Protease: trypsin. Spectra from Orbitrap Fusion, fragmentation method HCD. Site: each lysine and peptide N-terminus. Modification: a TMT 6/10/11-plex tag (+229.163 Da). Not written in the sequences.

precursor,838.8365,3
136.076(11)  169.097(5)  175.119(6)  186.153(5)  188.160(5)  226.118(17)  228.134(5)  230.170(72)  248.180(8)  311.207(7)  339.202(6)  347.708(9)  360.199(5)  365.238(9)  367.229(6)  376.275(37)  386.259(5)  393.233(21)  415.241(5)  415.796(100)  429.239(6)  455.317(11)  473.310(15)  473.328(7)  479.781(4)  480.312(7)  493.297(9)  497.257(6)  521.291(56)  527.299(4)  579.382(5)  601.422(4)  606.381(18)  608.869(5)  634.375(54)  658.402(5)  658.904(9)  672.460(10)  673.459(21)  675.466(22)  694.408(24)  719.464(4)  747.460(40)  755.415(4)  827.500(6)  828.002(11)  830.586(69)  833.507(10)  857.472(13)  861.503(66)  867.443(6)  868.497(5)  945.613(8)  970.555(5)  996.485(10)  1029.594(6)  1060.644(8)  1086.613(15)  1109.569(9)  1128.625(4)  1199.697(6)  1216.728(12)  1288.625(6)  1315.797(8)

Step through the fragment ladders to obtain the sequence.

Given a precursor m/z of 838.8365 and a charge of 3+, the neutral mass equals 2513.488 Da.

y series, read from the C-terminus, starting from water plus a proton (19.018):
y1 376.275: +357.257 = K(+229.16)
y3 830.586: +454.311 = maybe K(+229.16) + P; order not shown
y4 945.613: +115.027 = D
y5 1060.644: +115.031 = D
y 1216.728: +156.084 = maybe R, or G + V; order not shown
y 1315.797: +99.069 = V
From the final y ion to the whole peptide (MH+): 1198.70 = a gap that this step does not resolve

b ions: N-terminus first, starting mass one proton (1.007):
b1 393.233: +392.226 = Y with the terminal +229.16
b2 521.291: +128.058 = Q
b3 634.375: +113.084 = L/I
b4 747.460: +113.085 = L/I
b5 861.503: +114.043 = N
b7 1029.594: +168.091 = maybe A + P; order not shown
b8 1086.613: +57.019 = G
b9 1199.697: +113.084 = L/I

The steps fix YQLLN<168.091>GLV<156.084>DD<454.311>K, where a mass stands for residues that they leave open. Each L may be isoleucine.

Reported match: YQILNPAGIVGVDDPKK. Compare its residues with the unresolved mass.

168.091 Da is PA, whose residues add up to 168.090.
156.084 Da is GV, whose residues add up to 156.090.
454.311 Da is PK[TMT6plex], whose residues add up to 454.311.
Whole peptide: calculated 2513.483 Da, measured 2513.488.

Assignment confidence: 99%
Peak assignments: Imm-Y (136.076), int PA (169.097), int PAG (226.118), int LN (228.134), whole tag (230.170), int PAGI (339.202), a(1) (365.238), y(1) (376.275), b(1) (393.233), y(3)^2+ (415.796), int PK (455.317), y(4)^2+ (473.310), a(2) (493.297), b(2) (521.291), a(3) (606.381), y(7)^2+ (608.869), b(3) (634.375), y(8)^2+ (658.402), y(8)^2+ M+1 (658.904), a(4) (719.464), b(4) (747.460), y(12)^2+ (827.500), y(12)^2+ M+1 (828.002), y(3) (830.586), a(5) (833.507), b(5) (861.503), y(4) (945.613), b(7) (1029.594), y(5) (1060.644), b(8) (1086.613), b(9) (1199.697), y(7) (1216.728), y(8) (1315.797)